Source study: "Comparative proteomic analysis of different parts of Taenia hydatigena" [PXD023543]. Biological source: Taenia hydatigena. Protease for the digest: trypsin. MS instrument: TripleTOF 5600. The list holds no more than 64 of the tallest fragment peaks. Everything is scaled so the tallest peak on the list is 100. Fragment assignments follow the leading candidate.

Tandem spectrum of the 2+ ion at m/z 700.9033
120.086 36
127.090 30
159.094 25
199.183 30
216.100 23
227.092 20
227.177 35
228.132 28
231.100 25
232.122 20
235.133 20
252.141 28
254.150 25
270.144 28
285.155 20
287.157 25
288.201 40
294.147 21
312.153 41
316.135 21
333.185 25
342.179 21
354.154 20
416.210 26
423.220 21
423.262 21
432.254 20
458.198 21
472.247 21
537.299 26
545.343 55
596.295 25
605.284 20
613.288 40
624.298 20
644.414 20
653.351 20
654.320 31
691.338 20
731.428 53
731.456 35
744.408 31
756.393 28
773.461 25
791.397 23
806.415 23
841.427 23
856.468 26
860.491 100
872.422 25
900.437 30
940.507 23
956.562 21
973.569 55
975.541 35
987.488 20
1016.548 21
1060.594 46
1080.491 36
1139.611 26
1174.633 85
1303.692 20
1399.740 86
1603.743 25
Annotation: 199.183 -> a2 | 227.177 -> b2 | 288.201 -> y2 | 432.254 -> y4 | 545.343 -> y5 | 644.414 -> y6 | 653.351 -> b6-NH3 | 731.428 -> y7 | 856.468 -> b8 | 860.491 -> y8 | 973.569 -> y9 | 1060.594 -> y10 | 1174.633 -> y11
Peptide matches:
* LLNSLESVISGIR, probability 90%
Calculated mass: 1399.8035 Da
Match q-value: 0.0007
Protein match: Talin-2 (TcWFU_005521, A0ABR4QR00)
Location: 1288-1300
Measured neutral mass: 1399.792 Da